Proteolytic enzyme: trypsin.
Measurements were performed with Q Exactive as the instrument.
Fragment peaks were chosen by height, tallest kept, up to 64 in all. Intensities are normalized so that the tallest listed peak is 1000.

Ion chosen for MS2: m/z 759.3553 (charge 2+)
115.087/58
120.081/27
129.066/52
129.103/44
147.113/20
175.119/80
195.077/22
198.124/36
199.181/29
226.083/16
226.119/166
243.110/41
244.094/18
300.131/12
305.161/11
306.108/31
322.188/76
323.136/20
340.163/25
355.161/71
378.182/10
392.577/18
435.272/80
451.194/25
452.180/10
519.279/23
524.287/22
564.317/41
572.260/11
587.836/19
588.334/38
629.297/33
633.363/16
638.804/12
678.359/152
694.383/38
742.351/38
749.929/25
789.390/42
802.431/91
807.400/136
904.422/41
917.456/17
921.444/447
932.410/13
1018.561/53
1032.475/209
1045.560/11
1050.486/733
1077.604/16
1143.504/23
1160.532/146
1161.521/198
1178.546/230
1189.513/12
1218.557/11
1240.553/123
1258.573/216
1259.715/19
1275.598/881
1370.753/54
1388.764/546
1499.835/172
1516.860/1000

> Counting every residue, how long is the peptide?
It contains 13 residues.

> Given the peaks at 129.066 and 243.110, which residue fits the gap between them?
gap=114.044; residue=asparagine (N); residue mass=114.043

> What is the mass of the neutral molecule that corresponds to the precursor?
1516.696 Da. Working: subtract the proton mass 1.00728 from the m/z, then multiply by 2.

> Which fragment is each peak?
175.119,y1+
322.188,y2+
435.272,y3+
564.317,y4+
678.359,y5+
807.400,y6+
921.444,y7+
1050.486,y8+
1178.546,y9+
1275.598,y10+
129.066,b2+
243.110,b3+
340.163,b4+
305.161,y2-NH3+
789.390,y6-H2O+
904.422,y7-NH3+
1032.475,y8-H2O+
1160.532,y9-H2O+
1161.521,y9-NH3+
1258.573,y10-NH3+
629.297,y10-H2O++
226.083,b3-NH3+
323.136,b4-NH3+
451.194,b5-NH3+
198.124,internal-PQ-CO
226.119,internal-PQ
244.094,internal-EN
355.161,internal-PQE
120.081,imm. F

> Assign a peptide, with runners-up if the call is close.
GANPQENENELFR
Posterior probability: 0.99
Likely interfering peptide: GNQWDDPSVAETAK [z=2] - y1+ 147.113, b3+ 300.131, y5+ 519.279, y8+ 802.431, y9+ 917.456